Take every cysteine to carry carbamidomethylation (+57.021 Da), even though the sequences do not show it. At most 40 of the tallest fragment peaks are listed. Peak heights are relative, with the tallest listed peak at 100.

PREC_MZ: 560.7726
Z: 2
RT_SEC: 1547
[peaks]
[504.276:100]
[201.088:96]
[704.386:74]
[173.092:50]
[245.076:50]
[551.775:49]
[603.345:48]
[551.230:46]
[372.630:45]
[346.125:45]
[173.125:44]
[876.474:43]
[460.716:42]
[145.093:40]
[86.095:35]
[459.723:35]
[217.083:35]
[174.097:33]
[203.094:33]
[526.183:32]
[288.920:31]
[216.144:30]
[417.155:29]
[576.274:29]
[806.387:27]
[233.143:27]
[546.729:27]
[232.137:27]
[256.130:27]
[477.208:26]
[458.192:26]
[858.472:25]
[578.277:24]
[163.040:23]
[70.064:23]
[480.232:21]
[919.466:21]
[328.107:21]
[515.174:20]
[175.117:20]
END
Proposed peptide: DETATVTVER
Confidence: high
Next best: none close
Theoretical neutral mass: 1119.5408 Da
Mass error: -9.0 ppm
Bonds covered: 6 of 9
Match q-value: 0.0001
Protein: Helix-hairpin-helix domain-containing protein (HFX_0671, I3R2D4)
Location: 28-37
Taxon: Haloferax mediterranei
Precursor neutral mass: 1119.531 Da
Identified fragments:
m/z 504.276: y4+
m/z 704.386: y6+
m/z 245.076: b2+
m/z 551.775: p-H2O++
m/z 603.345: y5+
m/z 346.125: b3+
m/z 876.474: y8+
m/z 217.083: a2+
m/z 417.155: b4+
m/z 858.472: y8-H2O+
m/z 175.117: y1+

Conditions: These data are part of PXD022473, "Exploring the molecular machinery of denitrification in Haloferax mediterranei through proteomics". Taxonomy: Haloferax mediterranei ATCC 33500. Recorded for this sample: strain: R-4 (ATCC 33500); material: membrane fraction (detergent micelles); genotype: wild type; treatment: anaerobic with 50 mM nitrate (denitrifying); time: 6 days anaerobic incubation; medium: 20% salt water with 0.5% yeast extract; extract: Triton X-100 solubilised membrane proteins; method: reversed-phase peptide LC, positive ESI QTOF, Auto MS/MS. Proteins were digested with trypsin. Method used for fragmentation: CID.